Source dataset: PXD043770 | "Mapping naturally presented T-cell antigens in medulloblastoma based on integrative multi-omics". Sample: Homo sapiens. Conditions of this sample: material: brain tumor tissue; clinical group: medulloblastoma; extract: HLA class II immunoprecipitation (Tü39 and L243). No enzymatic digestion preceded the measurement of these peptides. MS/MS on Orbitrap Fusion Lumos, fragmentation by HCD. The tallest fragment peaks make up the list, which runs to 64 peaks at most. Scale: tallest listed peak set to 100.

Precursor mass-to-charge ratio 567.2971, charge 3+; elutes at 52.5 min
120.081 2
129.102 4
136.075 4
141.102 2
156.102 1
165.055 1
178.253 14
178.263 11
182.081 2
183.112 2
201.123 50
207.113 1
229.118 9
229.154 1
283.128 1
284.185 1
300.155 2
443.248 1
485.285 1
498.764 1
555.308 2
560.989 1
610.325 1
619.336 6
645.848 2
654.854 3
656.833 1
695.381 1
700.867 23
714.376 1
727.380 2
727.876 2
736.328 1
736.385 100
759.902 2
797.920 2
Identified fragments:
182.081  y1 +Y
283.128  y2 +T
498.764  y8^2+
555.308  y9^2+ +L
619.336  y10^2+ +Q
700.867  y11^2+ +Y
736.385  y12^2+ +A
229.118  b2 +DI
300.155  b3 +A
759.902  b13^2+
610.325  y10-18^2+
727.380  y12-18^2+
727.876  y12-17^2+
201.123  a2
485.285  internal-QLSR
136.075  immonium Y
Match: DIAYQLSRSRNITY
Posterior probability: 99%
Modified residues: none | Calculated mass: 1698.8689 Da | Explained intensity: 79% | Bond coverage: 7 of 13 | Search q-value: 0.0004 | Source protein: Prohibitin 1 (PHB1, P35232) | Location: 246-259 | Taxon: Homo sapiens | Measured neutral mass: 1698.869 Da | Order not fixed by the main ion series: D1-I2, S7-I12